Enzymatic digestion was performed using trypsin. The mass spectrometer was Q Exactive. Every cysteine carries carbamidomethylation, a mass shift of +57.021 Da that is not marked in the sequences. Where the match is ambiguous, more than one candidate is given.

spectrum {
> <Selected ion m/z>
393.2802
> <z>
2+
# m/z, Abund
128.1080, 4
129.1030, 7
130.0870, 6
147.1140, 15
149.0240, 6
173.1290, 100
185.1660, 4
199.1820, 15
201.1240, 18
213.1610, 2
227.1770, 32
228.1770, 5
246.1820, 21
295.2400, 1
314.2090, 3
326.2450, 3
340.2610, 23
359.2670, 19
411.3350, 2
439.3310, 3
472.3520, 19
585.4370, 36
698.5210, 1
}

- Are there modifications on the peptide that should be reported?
  No modification to report.

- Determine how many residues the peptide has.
  The peptide has 7 residues.

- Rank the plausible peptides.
  SLIILVK [very high, 99%]

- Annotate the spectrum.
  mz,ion
129.10,y1-H2O
130.09,y1-NH3
147.11,y1
173.13,a2
185.17,int LV-CO
199.18,int LI-CO
201.12,b2
213.16,int LV
227.18,int LI
246.18,y2
314.21,b3
326.25,int ILV
340.26,int LII
359.27,y3
439.33,int IILV
472.35,y4
585.44,y5
698.52,y6

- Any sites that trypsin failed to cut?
  No missed sites.

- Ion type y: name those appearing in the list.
  y1, y2, y3, y4, y5 and y6.

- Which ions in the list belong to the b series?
  b2 and b3.

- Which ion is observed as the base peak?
  m/z 173.1290 = a2; the first 2 residues (SL), charge 1+, minus CO.